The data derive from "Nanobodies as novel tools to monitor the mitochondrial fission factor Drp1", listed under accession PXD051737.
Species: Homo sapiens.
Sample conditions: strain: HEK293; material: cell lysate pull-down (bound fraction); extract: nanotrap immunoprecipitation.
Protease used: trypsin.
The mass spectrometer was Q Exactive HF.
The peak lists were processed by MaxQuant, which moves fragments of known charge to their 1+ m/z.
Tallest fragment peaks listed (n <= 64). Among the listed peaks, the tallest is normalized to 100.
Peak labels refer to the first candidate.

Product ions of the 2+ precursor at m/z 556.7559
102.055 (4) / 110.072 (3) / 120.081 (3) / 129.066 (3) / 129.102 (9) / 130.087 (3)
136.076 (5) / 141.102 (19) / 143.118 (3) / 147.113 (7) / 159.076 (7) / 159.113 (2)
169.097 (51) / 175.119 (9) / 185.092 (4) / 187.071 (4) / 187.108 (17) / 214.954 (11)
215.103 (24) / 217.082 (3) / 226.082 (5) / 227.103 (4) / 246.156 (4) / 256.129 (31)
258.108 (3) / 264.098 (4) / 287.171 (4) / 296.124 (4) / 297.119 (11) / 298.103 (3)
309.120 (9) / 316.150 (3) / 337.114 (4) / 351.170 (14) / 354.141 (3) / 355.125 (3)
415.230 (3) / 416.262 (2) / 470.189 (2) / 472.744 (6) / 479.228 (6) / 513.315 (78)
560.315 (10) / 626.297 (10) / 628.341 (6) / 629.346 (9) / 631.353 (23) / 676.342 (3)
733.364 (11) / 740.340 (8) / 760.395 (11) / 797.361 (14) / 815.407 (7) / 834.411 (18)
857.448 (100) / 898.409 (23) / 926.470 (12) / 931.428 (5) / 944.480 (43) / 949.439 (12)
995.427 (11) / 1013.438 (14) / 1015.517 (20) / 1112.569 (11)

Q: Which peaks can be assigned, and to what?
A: y1 147.113, y3 351.170, y4 479.228, y5 626.297, y6 740.340, y7 797.361, y8 898.409, y9 1013.438, b2 215.103, b3 316.150, y1-H2O 129.102, y1-NH3 130.087, y3-CH4SO 287.171, y4-CH4SO 415.230, y6-CH4SO 676.342, y7-CH4SO 733.364, y8-CH4SO 834.411, y9-CH4SO 949.439, y9-H2O 995.427, b5-NH3 470.189, a2 187.108, Imm-F 120.081

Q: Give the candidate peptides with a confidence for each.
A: VDTGNFQGM(ox)K
Match confidence: very high

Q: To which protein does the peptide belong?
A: Transmembrane protein 181 (TMEM181, Q9P2C4), residues 312 to 321.

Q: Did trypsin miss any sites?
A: No site was missed.

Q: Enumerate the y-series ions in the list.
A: y1, y3, y4, y5, y6, y7, y8 and y9.